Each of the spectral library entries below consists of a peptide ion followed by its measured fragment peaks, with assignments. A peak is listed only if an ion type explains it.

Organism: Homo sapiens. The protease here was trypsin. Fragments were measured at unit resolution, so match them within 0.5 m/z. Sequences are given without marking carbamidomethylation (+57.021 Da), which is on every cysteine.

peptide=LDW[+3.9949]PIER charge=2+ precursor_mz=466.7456
229.09 26.6 <b2>;
304.24 5.5 <y2>;
352.88 32.6 <y5^2>;
401.20 13.2 <b3-H2O>;
417.29 8.6 <y3>;
419.24 20.4 <b3>;
420.24 7.4 <b3 iso1>;
457.84 60.7 <precursor-H2O^2>;
514.39 100.0 <y4>;
515.38 23.0 <y4 iso1>;
687.50 3.3 <y5-NH3>;
704.46 51.0 <y5>;
705.50 20.9 <y5 iso1>;
758.46 4.9 <b6>;
819.44 10.2 <y6>;
820.58 1.9 <y6 iso1>
Conf.: 90%